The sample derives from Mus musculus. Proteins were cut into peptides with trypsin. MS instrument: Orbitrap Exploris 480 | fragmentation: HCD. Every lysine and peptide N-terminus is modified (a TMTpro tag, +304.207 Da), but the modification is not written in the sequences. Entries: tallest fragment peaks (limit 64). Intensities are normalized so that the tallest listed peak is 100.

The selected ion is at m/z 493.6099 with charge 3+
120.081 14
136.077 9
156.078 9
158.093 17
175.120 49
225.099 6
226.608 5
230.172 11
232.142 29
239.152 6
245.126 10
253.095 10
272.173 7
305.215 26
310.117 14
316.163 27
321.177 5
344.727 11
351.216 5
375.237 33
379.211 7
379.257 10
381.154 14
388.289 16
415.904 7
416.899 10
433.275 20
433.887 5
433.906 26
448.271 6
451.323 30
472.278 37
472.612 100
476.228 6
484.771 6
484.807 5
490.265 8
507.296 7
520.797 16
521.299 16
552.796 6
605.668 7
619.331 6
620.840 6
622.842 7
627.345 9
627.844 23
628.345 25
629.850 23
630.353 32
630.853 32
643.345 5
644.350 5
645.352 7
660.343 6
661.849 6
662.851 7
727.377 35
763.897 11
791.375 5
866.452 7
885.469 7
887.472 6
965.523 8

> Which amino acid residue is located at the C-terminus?
Arginine, symbol R.

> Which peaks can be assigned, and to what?
175.12 → y1
375.24 → y3
490.27 → y4
791.38 → y7
433.28 → b1
344.73 → b3 2+
552.80 → b7 2+
158.09 → y1-NH3
245.13 → y2-NH3
727.38 → y7-CH4SO
472.28 → parent-CH4SO 3+
305.22 → intact tag

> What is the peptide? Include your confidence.
* QVRPGM[+15.9949]DLSR (95%)